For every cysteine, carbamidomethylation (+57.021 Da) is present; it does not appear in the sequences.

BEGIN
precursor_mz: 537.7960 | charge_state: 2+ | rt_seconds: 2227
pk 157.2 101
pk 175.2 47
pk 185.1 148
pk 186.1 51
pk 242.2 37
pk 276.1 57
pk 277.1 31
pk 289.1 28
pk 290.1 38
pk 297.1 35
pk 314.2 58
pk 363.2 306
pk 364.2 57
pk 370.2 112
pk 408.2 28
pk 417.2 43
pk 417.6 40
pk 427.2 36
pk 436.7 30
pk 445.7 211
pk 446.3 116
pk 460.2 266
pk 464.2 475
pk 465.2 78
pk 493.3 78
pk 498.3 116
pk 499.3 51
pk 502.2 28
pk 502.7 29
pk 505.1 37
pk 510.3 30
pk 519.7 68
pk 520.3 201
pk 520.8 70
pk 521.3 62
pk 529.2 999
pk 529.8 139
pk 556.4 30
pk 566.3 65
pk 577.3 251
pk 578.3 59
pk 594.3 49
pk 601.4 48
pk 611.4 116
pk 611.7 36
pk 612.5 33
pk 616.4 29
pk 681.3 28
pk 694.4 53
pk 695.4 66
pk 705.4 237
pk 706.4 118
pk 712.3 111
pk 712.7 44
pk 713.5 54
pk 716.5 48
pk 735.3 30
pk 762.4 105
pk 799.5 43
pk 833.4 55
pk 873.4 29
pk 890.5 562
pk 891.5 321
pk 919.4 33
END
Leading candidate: AIGQQLTSTR
ID confidence: 99%
Calculated mass: 1073.5829 Da | Precursor error: -5.1 ppm | Share of listed intensity explained: 70% | Bonds covered: 8 of 9 | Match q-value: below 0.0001 | Protein match: SAM domain-containing protein (AB1Y20_022936, A0AB34JF68) | Location: 281-290 | Protein's organism: Prymnesium parvum | Observed mass: 1073.577 Da
Fragment assignments:
p-H2O 2+	529.2
y8	890.5
y4	464.2
y8 iso1	891.5
y3	363.2
y5	577.3
y6	705.4
y8 2+	445.7
b2	185.1
y6 iso1	706.4
b5	498.3
b6	611.4
b4	370.2
b7	712.3
a2	157.2
y4 iso1	465.2
b7-NH3	695.4
y5 iso1	578.3
y2	276.1
y3 iso1	364.2
y7	833.4
b7-H2O	694.4
b5 iso1	499.3
b6-NH3	594.3
y1	175.2
b8	799.5
b3	242.2
y8-NH3	873.4
y5 2+	289.1

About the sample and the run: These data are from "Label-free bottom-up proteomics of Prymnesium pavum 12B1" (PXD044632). The sample is from Prymnesium parvum. Conditions of this sample: strain: 12B1; material: lyophilized cell pellet; extract: tryptic peptides (urea/SDS lysate). Protease for the digest: trypsin. Tandem mass spectra were obtained on Orbitrap Fusion by means of CID fragmentation. Expect fragment mass errors of up to 0.5 m/z.